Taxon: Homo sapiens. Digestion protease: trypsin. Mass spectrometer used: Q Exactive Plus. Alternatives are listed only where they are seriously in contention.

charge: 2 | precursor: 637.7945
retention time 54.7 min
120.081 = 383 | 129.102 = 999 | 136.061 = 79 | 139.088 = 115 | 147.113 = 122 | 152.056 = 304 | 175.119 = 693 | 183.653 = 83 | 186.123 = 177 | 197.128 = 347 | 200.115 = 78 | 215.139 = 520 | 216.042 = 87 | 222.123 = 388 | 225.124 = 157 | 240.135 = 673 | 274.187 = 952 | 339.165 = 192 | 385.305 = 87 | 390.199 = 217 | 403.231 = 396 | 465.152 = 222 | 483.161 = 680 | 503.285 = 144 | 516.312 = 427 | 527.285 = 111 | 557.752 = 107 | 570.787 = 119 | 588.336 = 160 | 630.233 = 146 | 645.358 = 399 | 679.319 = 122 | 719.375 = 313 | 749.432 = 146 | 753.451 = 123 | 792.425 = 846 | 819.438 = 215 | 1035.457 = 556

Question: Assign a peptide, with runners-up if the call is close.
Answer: [Gln->pyro-Glu]-QKY[Phospho]FELEVR
How sure: 99%
Also possible: none

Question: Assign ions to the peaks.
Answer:
| m/z | ion |
|---|---|
| 175.119 | y1 |
| 274.187 | y2 |
| 403.231 | y3 |
| 516.312 | y4 |
| 645.358 | y5 |
| 792.425 | y6 |
| 1035.457 | y7 |
| 240.135 | b2 |
| 483.161 | b3 |
| 630.233 | b4 |
| 222.123 | b2-H2O |
| 465.152 | b3-H2O |
| 120.081 | F immonium |
| 216.042 | Y(ph) immonium |